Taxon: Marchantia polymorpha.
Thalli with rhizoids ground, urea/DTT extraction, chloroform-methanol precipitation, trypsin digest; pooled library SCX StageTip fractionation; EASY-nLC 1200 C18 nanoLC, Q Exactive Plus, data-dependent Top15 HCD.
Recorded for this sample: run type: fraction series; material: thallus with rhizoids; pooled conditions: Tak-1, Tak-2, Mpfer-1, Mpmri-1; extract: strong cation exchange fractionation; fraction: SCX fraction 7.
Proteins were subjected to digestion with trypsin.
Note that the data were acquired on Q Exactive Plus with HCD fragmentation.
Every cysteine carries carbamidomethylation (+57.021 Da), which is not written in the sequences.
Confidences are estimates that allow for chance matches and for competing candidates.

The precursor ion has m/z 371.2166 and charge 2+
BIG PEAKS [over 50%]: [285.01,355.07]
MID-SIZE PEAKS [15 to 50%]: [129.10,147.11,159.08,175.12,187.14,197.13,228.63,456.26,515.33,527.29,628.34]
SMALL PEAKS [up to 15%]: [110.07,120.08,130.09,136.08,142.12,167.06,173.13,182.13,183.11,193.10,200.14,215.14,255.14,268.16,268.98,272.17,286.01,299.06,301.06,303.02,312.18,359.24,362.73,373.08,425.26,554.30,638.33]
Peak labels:
y1 +R 175.12
y2 +P 272.17
y4 +PS 456.26
y4²⁺ 228.63
y5 +A 527.29
y6 +T 628.34
b2 +LT 215.14
y2-NH3 255.14
b2-H2O 197.13
b3-H2O 268.16
a2 187.14
Putative IDs:
- LTAPSPR | 0.98
PTMs: none
Mass error: +0.8 ppm
Matched intensity: 35%
Cleavages seen: 5 of 6
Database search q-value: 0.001
Neutral mass: 740.419 Da